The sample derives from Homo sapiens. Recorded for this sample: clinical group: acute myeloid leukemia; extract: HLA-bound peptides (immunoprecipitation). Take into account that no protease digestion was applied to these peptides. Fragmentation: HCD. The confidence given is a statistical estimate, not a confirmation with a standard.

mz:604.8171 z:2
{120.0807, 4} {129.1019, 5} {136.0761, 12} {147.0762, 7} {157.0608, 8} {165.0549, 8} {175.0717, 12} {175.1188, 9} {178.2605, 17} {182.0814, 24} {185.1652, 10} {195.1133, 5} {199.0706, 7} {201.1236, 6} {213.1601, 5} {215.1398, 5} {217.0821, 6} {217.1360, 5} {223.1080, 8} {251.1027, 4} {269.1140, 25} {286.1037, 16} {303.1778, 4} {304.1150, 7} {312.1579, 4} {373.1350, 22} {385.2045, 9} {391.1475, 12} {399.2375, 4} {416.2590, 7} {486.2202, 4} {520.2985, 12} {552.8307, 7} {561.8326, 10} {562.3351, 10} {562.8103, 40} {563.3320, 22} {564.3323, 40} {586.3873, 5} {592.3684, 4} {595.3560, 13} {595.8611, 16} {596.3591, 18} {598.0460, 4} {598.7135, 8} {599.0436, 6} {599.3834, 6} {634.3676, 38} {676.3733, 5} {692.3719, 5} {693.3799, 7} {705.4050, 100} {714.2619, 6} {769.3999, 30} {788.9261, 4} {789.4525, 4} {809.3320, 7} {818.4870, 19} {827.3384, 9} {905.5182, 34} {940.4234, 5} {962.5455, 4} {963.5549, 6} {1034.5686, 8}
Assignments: y1 (175.12), y2 (303.18), y3 (416.26), y4 (563.33), y5 (634.37), y6 (705.41), y7 (818.49), y8 (905.52), y9 (1034.57), b2 (175.07), b3 (304.12), b4 (391.15), y3-NH3 (399.24), b2-H2O (157.06), b3-H2O (286.10), b4-H2O (373.14), b5-H2O (486.22), a2 (147.08), int SE-H2O (199.07), int SI (201.12), int SE (217.08), imm. F (120.08)
Rank 1: SSESIAAFIQR (almost certain)
PTMs: none; Elemental formula: C52H85N15O18; Share of listed intensity explained: 45%; Bond coverage: 9 of 10; From protein: Large proline-rich protein BAG6 (BAG6, P46379); Residues: 722-732; Species: Homo sapiens; Neutral mass: 1207.620 Da